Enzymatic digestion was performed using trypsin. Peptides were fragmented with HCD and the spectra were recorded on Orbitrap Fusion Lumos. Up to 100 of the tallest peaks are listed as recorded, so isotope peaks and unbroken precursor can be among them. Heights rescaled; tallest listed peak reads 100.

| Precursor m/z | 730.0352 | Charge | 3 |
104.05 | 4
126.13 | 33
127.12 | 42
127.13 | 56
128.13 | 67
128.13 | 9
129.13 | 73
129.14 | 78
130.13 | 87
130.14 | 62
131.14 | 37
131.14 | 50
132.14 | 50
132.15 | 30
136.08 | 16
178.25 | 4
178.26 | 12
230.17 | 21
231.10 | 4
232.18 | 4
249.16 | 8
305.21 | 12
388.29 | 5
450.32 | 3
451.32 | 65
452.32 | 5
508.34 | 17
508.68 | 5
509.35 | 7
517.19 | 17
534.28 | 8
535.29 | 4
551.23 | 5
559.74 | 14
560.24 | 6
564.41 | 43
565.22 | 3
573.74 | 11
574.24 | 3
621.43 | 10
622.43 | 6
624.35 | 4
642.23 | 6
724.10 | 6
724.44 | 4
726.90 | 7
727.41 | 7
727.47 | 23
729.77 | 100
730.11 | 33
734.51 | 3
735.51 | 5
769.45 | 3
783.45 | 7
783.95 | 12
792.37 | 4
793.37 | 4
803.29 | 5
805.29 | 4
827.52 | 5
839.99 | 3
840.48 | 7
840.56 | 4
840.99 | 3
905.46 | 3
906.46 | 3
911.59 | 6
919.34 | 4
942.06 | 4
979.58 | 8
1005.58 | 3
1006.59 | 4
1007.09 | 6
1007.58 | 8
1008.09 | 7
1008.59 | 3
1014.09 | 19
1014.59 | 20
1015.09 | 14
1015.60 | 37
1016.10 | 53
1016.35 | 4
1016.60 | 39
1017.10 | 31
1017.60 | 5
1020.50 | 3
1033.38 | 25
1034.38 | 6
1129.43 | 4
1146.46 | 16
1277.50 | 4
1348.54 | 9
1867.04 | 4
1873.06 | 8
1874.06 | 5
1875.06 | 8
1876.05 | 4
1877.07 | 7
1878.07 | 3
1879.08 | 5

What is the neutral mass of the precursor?
Evaluating 3 × (m/z − 1.00728) gives 2187.084 Da.

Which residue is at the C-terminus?
Lysine, symbol K.

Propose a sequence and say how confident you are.
- TEC[+57.0215]NHYNNIMALYLK[+304.2071] (near certain)

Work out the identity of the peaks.
imm M = 104.05 | tag reporter = 126.13 | tag reporter = 127.12 | tag reporter = 127.13 | tag reporter = 128.13 | tag reporter = 128.13 | tag reporter = 129.13 | tag reporter = 129.14 | tag reporter = 130.13 | tag reporter = 130.14 | tag reporter = 131.14 | tag reporter = 131.14 | tag reporter = 132.14 | tag reporter = 132.15 | imm Y = 136.08 | b2 = 231.10 | whole tag = 305.21 | y1 = 451.32 | y1 iso1 = 452.32 | b8^2+ = 517.19 | y2 = 564.41 | b9-NH3^2+ = 565.22 | b9^2+ = 573.74 | b9^2+ iso1 = 574.24 | b5 = 642.23 | y3 = 727.47 | b6 = 805.29 | y4 = 840.56 | y5 = 911.59 | b7 = 919.34 | b8-NH3 = 1016.35 | b8 = 1033.38 | b8 iso1 = 1034.38 | b9-NH3 = 1129.43 | b9 = 1146.46 | b10 = 1277.50 | b11 = 1348.54

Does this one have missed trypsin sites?
Zero.

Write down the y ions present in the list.
y1, y2, y3, y4 and y5.

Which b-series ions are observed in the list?
b2, b5, b6, b7, b8, b9, b10 and b11.

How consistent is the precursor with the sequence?
The deviation from the calculated m/z of 730.0332 is +2.8 ppm.